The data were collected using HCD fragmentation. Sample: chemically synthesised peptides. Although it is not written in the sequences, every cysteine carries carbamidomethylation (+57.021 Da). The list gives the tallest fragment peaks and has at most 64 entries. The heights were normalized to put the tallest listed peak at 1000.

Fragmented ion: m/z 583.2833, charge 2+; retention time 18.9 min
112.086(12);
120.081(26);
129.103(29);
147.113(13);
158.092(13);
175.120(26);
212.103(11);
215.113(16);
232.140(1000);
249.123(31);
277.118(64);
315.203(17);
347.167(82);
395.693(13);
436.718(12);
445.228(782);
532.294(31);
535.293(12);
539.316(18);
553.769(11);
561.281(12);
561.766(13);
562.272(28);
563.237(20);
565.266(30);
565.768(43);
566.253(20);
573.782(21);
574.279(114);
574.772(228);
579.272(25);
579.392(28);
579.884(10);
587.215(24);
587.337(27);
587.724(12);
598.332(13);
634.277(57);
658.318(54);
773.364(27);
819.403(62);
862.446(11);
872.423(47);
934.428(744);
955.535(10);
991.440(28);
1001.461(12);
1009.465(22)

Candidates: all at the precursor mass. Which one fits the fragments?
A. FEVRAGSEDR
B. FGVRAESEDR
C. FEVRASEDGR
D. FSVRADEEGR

C; FEVRASEDGR. The matched b and y ions number 8 for A, 2 for B, 12 for C and 4 for D.

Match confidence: 0.99
Ions assigned: Imm-R-NH3 (112.086) | Imm-F (120.081) | y1-NH3 (158.092) | y1 (175.120) | y2-NH3 (215.113) | y2 (232.140) | a2 (249.123) | b2 (277.118) | y3 (347.167) | y7^2 (395.693) | y8-NH3^2 (436.718) | y8^2 (445.228) | b4 (532.294) | y5 (563.237) | p-H2O^2 (574.279) | p-NH3^2 (574.772) | y6 (634.277) | y7-NH3 (773.364) | b7 (819.403) | y8-NH3 (872.423) | b8 (934.428) | b9 (991.440) | y9-NH3 (1001.461)